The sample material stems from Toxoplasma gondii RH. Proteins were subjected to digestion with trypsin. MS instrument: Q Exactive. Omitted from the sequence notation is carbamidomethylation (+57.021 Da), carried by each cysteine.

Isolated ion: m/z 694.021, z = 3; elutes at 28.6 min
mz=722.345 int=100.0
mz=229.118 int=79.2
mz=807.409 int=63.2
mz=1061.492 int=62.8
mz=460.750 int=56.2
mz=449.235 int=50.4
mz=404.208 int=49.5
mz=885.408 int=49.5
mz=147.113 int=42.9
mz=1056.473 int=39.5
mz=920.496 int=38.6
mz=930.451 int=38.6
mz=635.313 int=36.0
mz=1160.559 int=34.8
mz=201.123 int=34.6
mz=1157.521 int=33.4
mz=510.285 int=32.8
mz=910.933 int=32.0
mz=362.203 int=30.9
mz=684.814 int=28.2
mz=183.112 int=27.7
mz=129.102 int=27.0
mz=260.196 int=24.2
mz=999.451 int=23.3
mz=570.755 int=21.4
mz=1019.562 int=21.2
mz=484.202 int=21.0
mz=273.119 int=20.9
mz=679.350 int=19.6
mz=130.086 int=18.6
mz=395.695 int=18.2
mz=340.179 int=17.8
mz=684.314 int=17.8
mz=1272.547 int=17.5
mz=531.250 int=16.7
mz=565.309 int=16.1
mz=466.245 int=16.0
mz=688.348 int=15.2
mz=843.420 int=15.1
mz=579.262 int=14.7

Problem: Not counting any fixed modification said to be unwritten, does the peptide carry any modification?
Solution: No modification to report.

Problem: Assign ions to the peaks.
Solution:
* 129.102 = y1-H2O
* 130.086 = y1-NH3
* 147.113 = y1
* 260.196 = y2
* 340.179 = b6++
* 395.695 = b7-NH3++
* 404.208 = b7++
* 460.750 = b8++
* 466.245 = b4
* 510.285 = b9++
* 531.250 = y9++
* 565.309 = b5
* 679.350 = b6
* 688.348 = parent-NH3+++
* 807.409 = b7
* 843.420 = y7
* 910.933 = b16++
* 920.496 = b8
* 930.451 = y8
* 1019.562 = b9
* 1061.492 = y9
* 1160.559 = y10

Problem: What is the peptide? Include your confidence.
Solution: RPPDVNQLVMSSHTEELK
Confidence: high
Not ruled out: nothing close
Another precursor seems to contribute: LDTGNYSWSSQK/2 at m/z 693.32, with b2 229.118, y3 362.203, y4 449.235, y5 635.313, y6 722.345, y7 885.408, y8 999.451, y9 1056.473, y10 1157.521, y11 1272.547